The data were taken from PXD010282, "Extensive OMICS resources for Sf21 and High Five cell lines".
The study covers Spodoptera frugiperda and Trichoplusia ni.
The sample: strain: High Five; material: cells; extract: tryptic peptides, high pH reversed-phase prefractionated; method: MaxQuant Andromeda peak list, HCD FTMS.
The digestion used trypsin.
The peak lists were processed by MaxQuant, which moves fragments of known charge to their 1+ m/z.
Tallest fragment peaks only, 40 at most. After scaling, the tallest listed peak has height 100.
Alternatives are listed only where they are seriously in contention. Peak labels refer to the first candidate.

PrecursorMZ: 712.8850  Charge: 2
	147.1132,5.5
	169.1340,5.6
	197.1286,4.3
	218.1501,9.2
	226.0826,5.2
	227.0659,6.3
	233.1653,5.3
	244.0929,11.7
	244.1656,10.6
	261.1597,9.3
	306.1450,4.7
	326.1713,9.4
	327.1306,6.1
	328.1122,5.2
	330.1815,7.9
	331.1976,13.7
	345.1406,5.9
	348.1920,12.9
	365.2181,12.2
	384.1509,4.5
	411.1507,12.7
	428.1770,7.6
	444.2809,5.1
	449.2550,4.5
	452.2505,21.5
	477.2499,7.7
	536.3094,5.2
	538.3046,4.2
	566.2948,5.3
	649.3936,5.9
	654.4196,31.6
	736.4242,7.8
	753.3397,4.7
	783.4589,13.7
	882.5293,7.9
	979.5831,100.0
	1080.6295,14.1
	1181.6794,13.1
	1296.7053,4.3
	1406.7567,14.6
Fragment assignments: 979.5831: y9, 654.4196: y6, 1080.6295: y10, 331.1976: y3, 783.4589: y7, 1181.6794: y11, 244.0929: b2, 244.1656: y2, 326.1713: internal-PVE, 882.5293: y8, 428.1770: b4-H2O, 227.0659: b2-NH3, 327.1306: b3-H2O, 649.3936: internal-PVEPII, 345.1406: b3, 169.1340: internal-PV-CO, 147.1132: y1, 226.0826: b2-H2O, 328.1122: b3-NH3, 536.3094: internal-PVEPI, 444.2809: y4, 753.3397: b7-H2O, 1296.7053: y12, 197.1286: internal-PV
Putative peptide: QDTTPVEPIISPK
ID confidence: 99%
Runners-up: none in contention
Monoisotopic mass: 1423.7559 Da
Intensity explained: 68%
Organism: Trichoplusia ni
Residues whose order the peaks leave open: P8-I9